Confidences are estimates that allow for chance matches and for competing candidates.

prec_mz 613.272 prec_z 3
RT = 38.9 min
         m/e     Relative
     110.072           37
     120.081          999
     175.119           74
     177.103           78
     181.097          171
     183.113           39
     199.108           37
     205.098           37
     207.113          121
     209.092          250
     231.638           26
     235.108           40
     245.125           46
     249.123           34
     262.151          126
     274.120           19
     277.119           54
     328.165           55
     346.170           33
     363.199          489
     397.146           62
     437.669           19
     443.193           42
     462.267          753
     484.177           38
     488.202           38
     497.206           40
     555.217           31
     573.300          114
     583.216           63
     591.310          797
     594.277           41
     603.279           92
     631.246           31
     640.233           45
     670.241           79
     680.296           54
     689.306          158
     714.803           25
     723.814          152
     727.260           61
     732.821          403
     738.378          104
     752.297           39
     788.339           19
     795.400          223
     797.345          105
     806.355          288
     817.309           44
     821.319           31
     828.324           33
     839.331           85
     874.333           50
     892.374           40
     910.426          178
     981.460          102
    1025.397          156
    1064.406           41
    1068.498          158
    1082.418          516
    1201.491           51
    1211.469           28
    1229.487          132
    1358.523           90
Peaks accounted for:
175.119: y1+
262.151: y2+
363.199: y3+
462.267: y4+
231.638: y4++
591.310: y5+
738.378: y6+
795.400: y7+
910.426: y8+
981.460: y9+
1068.498: y10+
603.279: y11++
689.306: y13++
732.821: y14++
806.355: y15++
245.125: y2-NH3+
573.300: y5-H2O+
594.277: y11-H2O++
680.296: y13-H2O++
723.814: y14-H2O++
797.345: y15-H2O++
209.092: b2-H2O+
443.193: b4-H2O+
752.297: b7-H2O+
839.331: b8-H2O+
1025.397: b10-H2O+
1082.418: b11-H2O+
1229.487: b12-H2O+
1358.523: b13-H2O+
199.108: a2+
177.103: internal-GF-CO
205.098: internal-GF
207.113: internal-FS-CO
235.108: internal-FS
249.123: internal-FE-CO
277.119: internal-FE
397.146: internal-SGDH
110.072: Imm-H
120.081: Imm-F
Best hit: EPFSGDHSADGFEVTSR (0.99)
PTMs: none
Molecular formula: C78H112N22O30
Matched intensity: 87%
Bond coverage: 14 of 16
Organism: Homo sapiens

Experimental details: The biological material was derived from Homo sapiens. Proteolytic enzyme: trypsin. Acquired with HCD fragmentation.